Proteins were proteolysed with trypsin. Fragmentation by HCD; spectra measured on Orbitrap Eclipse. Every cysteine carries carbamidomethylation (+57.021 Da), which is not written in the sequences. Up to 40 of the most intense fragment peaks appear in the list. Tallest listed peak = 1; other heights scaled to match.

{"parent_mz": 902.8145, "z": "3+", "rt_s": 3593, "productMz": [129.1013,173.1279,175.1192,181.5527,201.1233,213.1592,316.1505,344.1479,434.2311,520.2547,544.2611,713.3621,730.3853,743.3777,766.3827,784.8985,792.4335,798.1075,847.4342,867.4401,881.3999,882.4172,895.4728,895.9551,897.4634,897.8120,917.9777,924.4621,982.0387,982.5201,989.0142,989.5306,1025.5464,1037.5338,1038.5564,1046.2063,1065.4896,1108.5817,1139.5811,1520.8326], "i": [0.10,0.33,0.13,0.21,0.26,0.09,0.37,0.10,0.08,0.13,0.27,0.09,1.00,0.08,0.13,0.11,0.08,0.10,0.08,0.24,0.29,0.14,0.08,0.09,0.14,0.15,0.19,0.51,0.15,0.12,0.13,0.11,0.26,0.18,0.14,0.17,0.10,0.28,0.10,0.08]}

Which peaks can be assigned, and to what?
173.1279 a2; 175.1192 y1; 201.1233 b2; 316.1505 b3; 344.1479 int. DLD; 434.2311 y9^2; 520.2547 y6; 544.2611 b5; 713.3621 y8-NH3; 730.3853 y8; 743.3777 b15^2; 867.4401 y9; 917.9777 y20^2; 924.4621 y10; 982.0387 y21^2; 989.0142 b20^2; 1025.5464 y22^2; 1037.5338 y11; 1108.5817 y12; 1139.5811 y24^2

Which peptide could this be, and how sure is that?
SLDLDISKTNVNGGAIALGHPLGGSGSR
Estimated probability: 0.99

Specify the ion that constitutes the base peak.
The signal at m/z 730.3853 corresponds to y8, namely the last 8 residues (PLGGSGSR), charge 1+.

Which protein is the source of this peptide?
3-ketoacyl-CoA thiolase, mitochondrial (ACAA2, P42765), residues 333 to 360.

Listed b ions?
b2, b3, b5, b15 and b20.

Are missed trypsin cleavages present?
n = 1; after K8.